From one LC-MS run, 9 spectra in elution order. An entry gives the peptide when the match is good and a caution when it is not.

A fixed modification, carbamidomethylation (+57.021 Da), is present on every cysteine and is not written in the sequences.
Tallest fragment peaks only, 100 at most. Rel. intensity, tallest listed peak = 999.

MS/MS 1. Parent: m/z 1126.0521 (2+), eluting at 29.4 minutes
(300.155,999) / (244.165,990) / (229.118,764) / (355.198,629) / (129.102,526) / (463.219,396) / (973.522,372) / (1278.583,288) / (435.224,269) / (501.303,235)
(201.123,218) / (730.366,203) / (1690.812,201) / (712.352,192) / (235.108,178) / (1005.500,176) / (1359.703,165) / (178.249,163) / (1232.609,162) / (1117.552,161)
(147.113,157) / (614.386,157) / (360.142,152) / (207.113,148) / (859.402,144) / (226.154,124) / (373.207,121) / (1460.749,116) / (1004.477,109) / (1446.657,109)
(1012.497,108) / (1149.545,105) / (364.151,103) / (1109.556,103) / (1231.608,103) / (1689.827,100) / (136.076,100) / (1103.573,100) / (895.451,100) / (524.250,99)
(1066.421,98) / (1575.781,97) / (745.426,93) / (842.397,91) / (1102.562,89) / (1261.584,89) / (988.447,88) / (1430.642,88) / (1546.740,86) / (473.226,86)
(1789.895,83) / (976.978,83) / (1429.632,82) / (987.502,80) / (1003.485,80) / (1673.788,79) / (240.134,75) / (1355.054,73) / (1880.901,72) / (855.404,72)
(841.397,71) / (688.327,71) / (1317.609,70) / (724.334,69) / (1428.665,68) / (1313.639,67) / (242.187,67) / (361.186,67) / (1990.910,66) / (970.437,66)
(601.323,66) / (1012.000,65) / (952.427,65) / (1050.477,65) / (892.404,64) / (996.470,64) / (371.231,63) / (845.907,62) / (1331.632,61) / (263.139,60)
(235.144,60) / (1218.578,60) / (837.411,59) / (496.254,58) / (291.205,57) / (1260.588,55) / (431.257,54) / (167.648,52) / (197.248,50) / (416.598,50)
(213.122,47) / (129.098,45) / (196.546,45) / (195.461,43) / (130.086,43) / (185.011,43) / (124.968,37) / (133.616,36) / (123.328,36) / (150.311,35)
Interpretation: VEAYVDNTKEEPMMLKEPK
Estimated probability: 0.99
Formula: C98H159N23O33S2 | Mass error: -0.7 ppm
Annotation: 129.10 is y1-H2O; 130.09 is y1-NH3; 136.08 is immonium Y; 147.11 is y1; 201.12 is a2; 207.11 is int AY-CO; 226.15 is y2-H2O; 229.12 is b2; 235.11 is int AY; 235.14 is int YV-CO; 242.19 is int LK; 244.17 is y2; 263.14 is int YV; 300.16 is b3; 355.20 is y3-H2O; 360.14 is int PMM; 364.15 is int EAY; 371.23 is int LKE; 373.21 is y3; 435.22 is a4; 463.22 is b4; 473.23 is int PMML; 501.30 is y4; 601.32 is int PMMLK; 614.39 is y5; 688.33 is b12^2+; 730.37 is int PMMLKE; 745.43 is y6; 892.40 is b8; 973.52 is y8; 1004.48 is b17^2+; 1012.00 is y17^2+; 1012.50 is y17^2+ 13C; 1102.56 is y9; 1103.57 is y9 13C; 1149.55 is b10; 1231.61 is y10; 1278.58 is b11; 1359.70 is y11; 1460.75 is y12; 1689.83 is y14; 1990.91 is b17-NH3

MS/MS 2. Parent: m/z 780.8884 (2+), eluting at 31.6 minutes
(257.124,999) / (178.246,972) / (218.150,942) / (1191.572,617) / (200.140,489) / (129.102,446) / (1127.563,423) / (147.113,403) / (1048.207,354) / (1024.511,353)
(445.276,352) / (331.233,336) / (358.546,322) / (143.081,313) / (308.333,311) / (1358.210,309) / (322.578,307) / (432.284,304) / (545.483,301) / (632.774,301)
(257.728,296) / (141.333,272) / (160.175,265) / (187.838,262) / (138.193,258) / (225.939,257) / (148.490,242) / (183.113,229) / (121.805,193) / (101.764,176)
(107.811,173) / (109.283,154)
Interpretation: AANLNENM(ox)IENIAK
Estimated probability: 0.99
Formula: C64H109N19O24S | Mass error: +0.6 ppm | Species: Prevotella intermedia
Annotation: 129.10 is y1-H2O; 143.08 is b2; 147.11 is y1; 200.14 is y2-H2O; 218.15 is y2; 257.12 is b3; 331.23 is y3; 445.28 is y4; 1127.56 is y10-CH4SO; 1191.57 is y10

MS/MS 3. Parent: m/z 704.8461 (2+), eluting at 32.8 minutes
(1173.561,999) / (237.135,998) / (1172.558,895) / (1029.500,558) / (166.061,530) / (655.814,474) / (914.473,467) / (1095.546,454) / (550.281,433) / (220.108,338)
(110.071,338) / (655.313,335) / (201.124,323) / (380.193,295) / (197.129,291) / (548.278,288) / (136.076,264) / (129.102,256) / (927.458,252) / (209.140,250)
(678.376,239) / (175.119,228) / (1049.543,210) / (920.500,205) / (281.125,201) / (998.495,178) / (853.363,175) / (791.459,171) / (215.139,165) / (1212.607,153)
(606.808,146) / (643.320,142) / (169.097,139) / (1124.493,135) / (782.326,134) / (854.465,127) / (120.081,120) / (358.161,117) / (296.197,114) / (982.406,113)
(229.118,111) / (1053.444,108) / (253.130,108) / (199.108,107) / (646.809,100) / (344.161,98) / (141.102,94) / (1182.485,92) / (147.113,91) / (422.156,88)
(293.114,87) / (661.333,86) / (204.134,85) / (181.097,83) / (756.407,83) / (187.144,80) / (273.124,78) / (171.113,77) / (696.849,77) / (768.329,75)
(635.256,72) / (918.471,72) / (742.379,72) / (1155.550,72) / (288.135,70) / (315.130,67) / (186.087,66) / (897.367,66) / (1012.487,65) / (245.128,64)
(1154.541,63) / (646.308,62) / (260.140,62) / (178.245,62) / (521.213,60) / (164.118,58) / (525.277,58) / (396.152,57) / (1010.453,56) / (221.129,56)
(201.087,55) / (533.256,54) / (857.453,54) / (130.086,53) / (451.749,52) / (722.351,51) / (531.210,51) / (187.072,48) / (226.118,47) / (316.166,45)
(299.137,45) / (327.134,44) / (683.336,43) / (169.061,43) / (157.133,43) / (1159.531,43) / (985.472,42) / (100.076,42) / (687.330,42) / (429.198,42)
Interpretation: IHEDGTITFGYR
Estimated probability: 0.95
Formula: C63H93N17O20 | Mass error: -0.4 ppm | Species: Prevotella intermedia
Annotation: 110.07 is immonium H; 120.08 is immonium F; 136.08 is immonium Y; 175.12 is y1; 380.19 is b3; 643.32 is y5; 756.41 is y6; 857.45 is y7; 914.47 is y8; 1029.50 is y9

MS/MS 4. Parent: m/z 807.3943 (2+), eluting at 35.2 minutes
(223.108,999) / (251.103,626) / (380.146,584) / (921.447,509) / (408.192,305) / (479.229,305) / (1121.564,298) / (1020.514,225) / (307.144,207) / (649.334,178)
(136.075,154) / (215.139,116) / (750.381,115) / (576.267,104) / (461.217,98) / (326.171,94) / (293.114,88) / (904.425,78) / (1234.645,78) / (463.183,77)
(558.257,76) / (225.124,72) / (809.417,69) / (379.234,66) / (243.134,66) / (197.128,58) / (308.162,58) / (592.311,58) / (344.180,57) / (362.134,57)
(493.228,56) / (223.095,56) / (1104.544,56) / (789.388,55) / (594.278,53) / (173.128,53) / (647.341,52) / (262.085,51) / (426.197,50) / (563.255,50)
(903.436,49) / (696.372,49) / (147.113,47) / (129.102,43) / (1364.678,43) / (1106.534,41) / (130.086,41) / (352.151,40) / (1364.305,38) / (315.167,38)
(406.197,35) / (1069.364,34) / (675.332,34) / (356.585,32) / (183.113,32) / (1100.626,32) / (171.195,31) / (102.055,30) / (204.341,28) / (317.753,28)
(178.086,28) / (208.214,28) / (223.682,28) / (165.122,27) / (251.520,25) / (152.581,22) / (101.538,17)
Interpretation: SYELTVNGTGIATCK
Estimated probability: 0.99
Formula: C68H112N18O25S | Mass error: -1.6 ppm
Annotation: 102.06 is immonium E; 129.10 is y1-H2O; 130.09 is y1-NH3; 136.08 is immonium Y; 147.11 is y1; 197.13 is int LT-H2O; 215.14 is int LT; 223.11 is a2; 225.12 is int EL-H2O; 243.13 is int EL; 251.10 is b2; 262.09 is int TC; 293.11 is int YE; 307.14 is y2; 315.17 is int TVN; 326.17 is int ELT-H2O; 344.18 is int ELT; 352.15 is a3; 362.13 is b3-H2O; 380.15 is b3; 406.20 is int YEL; 408.19 is y3; 461.22 is y4-H2O; 479.23 is y4; 493.23 is b4; 576.27 is b5-H2O; 592.31 is y5; 594.28 is b5; 649.33 is y6; 675.33 is b6-H2O; 750.38 is y7; 903.44 is y9-H2O; 904.43 is y9-NH3; 921.45 is y9; 1020.51 is y10; 1104.54 is y11-NH3; 1121.56 is y11; 1234.65 is y12

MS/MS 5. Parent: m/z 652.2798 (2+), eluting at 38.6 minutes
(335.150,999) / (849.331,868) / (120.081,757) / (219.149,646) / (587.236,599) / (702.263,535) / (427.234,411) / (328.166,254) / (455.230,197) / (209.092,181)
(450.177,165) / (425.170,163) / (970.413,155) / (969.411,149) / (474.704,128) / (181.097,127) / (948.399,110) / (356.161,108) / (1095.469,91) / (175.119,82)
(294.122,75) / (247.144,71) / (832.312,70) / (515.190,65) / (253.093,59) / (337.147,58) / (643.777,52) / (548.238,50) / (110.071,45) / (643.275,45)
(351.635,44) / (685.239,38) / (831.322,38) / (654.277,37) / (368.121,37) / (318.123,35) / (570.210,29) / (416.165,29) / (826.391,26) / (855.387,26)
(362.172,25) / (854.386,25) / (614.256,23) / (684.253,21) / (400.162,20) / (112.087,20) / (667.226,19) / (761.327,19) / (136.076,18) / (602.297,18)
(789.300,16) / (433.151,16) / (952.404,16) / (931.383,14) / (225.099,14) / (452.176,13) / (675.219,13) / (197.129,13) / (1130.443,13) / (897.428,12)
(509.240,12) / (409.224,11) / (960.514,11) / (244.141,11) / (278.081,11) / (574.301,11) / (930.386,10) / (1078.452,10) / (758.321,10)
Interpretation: M(ox)VSDYNSRCR
Estimated probability: 0.90
Formula: C50H82N18O19S2 | Mass error: +0.4 ppm | Species: Prevotella intermedia
Annotation: 112.09 is immonium R-NH3; 136.08 is immonium Y; 175.12 is y1; 318.12 is y2-NH3; 335.15 is y2; 548.24 is b5-CH4SO; 643.28 is precursor-H2O^2+; 643.78 is precursor-H2O^2+ 13C; 855.39 is y6; 952.40 is y7-H2O; 969.41 is b8; 970.41 is y7

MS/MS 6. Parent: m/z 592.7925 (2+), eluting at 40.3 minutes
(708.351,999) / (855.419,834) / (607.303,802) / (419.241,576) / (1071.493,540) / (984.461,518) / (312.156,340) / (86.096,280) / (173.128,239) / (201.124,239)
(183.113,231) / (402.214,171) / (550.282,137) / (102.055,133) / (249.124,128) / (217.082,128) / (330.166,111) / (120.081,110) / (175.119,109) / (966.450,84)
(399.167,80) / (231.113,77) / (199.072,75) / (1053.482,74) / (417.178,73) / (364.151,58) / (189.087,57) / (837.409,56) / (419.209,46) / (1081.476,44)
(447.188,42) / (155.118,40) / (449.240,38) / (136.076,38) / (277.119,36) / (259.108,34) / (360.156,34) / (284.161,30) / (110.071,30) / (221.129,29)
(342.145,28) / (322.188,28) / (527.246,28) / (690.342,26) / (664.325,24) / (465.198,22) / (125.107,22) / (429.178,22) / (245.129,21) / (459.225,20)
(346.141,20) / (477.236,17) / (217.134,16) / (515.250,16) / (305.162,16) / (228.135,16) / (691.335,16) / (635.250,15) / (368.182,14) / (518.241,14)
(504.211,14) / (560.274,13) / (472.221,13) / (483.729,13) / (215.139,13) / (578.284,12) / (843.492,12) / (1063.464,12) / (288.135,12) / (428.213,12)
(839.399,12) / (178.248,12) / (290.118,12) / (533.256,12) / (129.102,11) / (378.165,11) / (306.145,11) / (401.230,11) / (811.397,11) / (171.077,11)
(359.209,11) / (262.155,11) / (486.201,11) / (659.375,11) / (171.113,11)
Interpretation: LSEFTGMPFR
Estimated probability: 0.99
Formula: C54H81N13O15S | Mass error: +0.7 ppm | Species: Prevotella intermedia
Annotation: 86.10 is immonium L/I; 102.06 is immonium E; 120.08 is immonium F; 173.13 is a2; 175.12 is y1; 183.11 is b2-H2O; 189.09 is int SE-CO; 199.07 is int SE-H2O; 201.12 is b2; 217.08 is int SE; 217.13 is int PF-CO; 221.13 is int FT-CO; 231.11 is int FT-H2O; 245.13 is int PF; 249.12 is int FT; 259.11 is int EF-H2O; 277.12 is int EF; 288.14 is int FTG-H2O; 290.12 is int TGM; 305.16 is y2-NH3; 306.15 is int FTG; 312.16 is b3-H2O; 322.19 is y2; 330.17 is b3; 346.14 is int SEF-H2O; 360.16 is int EFT-H2O; 364.15 is int SEF; 378.17 is int EFT; 401.23 is y3-H2O; 402.21 is y3-NH3; 419.21 is y7-H2O^2+; 419.24 is y3; 428.21 is y7^2+; 449.24 is a4; 459.23 is b4-H2O; 465.20 is int SEFT; 477.24 is b4; 483.73 is y8-H2O^2+; 527.25 is y9-H2O^2+; 533.26 is y4-NH3; 550.28 is y4; 560.27 is b5-H2O; 578.28 is b5; 607.30 is y5; 690.34 is y6-H2O; 708.35 is y6; 837.41 is y7-H2O; 855.42 is y7; 966.45 is y8-H2O; 984.46 is y8; 1053.48 is y9-H2O; 1071.49 is y9

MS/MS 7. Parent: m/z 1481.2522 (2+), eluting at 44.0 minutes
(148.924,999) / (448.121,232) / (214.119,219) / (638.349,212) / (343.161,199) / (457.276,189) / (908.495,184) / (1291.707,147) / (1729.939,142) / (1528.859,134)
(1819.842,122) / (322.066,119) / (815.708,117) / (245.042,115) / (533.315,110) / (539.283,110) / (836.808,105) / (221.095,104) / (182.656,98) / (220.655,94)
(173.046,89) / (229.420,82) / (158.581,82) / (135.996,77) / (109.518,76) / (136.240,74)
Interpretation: NVELTVFDGPCPAGNVGVQVNHLSPVNK
Estimated probability: 0.60
Annotation: 214.12 is b2; 343.16 is b3; 457.28 is y4; 539.28 is b5-H2O; 638.35 is b6-H2O; 908.50 is y8; 1291.71 is y12; 1729.94 is y17

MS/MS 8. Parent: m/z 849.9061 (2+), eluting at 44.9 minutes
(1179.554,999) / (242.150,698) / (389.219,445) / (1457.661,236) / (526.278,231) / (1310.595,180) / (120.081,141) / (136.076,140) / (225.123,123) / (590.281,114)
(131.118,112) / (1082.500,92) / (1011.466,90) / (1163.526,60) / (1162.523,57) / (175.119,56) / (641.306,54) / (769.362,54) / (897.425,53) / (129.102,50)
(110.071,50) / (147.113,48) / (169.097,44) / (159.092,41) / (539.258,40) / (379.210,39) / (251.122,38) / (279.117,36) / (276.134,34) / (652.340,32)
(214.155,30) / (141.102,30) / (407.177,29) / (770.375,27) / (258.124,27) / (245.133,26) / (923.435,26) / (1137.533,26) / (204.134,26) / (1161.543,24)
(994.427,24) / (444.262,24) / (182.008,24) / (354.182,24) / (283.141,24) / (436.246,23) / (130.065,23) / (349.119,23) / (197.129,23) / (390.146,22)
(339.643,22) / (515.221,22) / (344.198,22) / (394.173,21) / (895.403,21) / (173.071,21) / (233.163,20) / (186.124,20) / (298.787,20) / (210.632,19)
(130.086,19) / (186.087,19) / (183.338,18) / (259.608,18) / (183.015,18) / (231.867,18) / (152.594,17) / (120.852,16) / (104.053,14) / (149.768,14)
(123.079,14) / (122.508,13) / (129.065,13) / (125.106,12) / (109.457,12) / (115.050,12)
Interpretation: LQFMPANQQDFGFR
Estimated probability: 0.99
Formula: C77H111N21O21S | Mass error: -0.4 ppm
Annotation: 104.05 is immonium M; 120.08 is immonium F; 141.10 is int PA-CO; 169.10 is int PA; 175.12 is y1; 186.09 is int AN; 214.16 is a2; 225.12 is b2-NH3; 242.15 is b2; 251.12 is int FM-CO; 276.13 is int QF; 279.12 is int FM; 283.14 is int PAN; 379.21 is y3; 389.22 is b3; 407.18 is int QFM; 526.28 is y4; 539.26 is int PANQQ; 590.28 is y10^2+; 641.31 is y5; 769.36 is y6; 897.43 is y7; 1011.47 is y8; 1082.50 is y9; 1161.54 is y10-H2O; 1162.52 is y10-NH3; 1163.53 is y10-NH3 13C; 1179.55 is y10; 1310.60 is y11; 1457.66 is y12

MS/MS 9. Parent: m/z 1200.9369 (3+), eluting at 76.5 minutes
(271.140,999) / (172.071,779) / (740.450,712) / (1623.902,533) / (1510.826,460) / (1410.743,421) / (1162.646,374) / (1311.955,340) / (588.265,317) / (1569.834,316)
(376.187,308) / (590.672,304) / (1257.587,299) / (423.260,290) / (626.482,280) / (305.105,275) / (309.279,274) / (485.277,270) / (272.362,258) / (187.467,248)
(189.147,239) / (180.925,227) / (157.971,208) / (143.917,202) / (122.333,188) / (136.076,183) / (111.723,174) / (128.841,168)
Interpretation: GNVIADGAVFEVTEVTVDTDFGTTYMKPHLFVK
Estimated probability: 0.60
Annotation: 136.08 is immonium Y; 172.07 is b2; 271.14 is b3; 376.19 is int VFE; 740.45 is y6; 1162.65 is y9

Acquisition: The origin of the sample is Prevotella intermedia ATCC 25611 = DSM 20706. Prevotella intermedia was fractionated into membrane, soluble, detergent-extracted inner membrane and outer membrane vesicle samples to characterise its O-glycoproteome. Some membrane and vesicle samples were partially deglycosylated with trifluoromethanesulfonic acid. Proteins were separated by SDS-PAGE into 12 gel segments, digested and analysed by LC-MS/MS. Experimental condition: strain: ATCC 25611. Protease for the digest: trypsin. Spectrometer: Orbitrap Fusion Lumos.